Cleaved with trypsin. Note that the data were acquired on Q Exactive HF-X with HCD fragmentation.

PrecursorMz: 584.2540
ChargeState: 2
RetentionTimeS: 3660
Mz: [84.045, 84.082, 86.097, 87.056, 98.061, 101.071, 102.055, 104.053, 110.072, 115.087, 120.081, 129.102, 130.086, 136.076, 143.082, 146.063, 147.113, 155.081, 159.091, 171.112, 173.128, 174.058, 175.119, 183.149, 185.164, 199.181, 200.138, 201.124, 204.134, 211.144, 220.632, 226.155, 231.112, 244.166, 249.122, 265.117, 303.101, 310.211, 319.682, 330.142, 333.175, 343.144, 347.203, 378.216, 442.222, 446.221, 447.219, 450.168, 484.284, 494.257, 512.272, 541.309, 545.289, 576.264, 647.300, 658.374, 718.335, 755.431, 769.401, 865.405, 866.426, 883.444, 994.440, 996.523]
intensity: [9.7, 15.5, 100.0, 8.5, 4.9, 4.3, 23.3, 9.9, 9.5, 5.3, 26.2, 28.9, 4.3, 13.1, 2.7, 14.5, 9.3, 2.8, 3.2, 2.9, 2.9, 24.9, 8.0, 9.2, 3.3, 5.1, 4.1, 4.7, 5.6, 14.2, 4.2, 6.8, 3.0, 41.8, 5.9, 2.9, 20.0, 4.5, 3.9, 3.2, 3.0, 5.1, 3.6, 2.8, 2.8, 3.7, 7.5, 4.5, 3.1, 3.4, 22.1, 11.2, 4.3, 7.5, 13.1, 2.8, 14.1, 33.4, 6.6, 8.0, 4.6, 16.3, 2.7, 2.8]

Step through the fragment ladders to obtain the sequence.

Taking the precursor at m/z 584.2540 with its charge of 2+, we get a neutral mass of 1166.493 Da.

y ladder, starting at 19.018 for water plus a proton, read from the C-terminus:
y1 147.113: +128.095 = K
y2 204.134: +57.021 = G
y3 333.175: +129.041 = E
y4 447.219: +114.044 = N
y5 576.264: +129.045 = E
y6 647.300: +71.036 = A
y7 718.335: +71.035 = A
y8 865.405: +147.070 = F
y9 994.440: +129.035 = E
The whole peptide (MH+) lies 173.06 above the last y ion, matching M with the terminal +42.01

Here is the b series, read from the N-terminus and starting from a proton (1.007):
b1 174.058: +173.051 = M with the terminal +42.01
b2 303.101: +129.043 = E
b3 450.168: +147.067 = F

We match the spectrum to [Acetyl]-MEFAAENEGK, calculated mass 1166.491 Da.

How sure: 99%
Ions assigned: 147.113 y1 +K, 204.134 y2 +G, 333.175 y3 +E, 447.219 y4 +N, 576.264 y5 +E, 647.300 y6 +A, 718.335 y7 +A, 865.405 y8 +F, 994.440 y9 +E, 174.058 b1 +[Acetyl]-M, 303.101 b2 +E, 450.168 b3 +F, 129.102 y1-H2O, 130.086 y1-NH3, 146.063 a1, 84.045 imm E-H2O, 84.082 imm K-NH3, 87.056 imm N, 102.055 imm E, 104.053 imm M, 120.081 imm F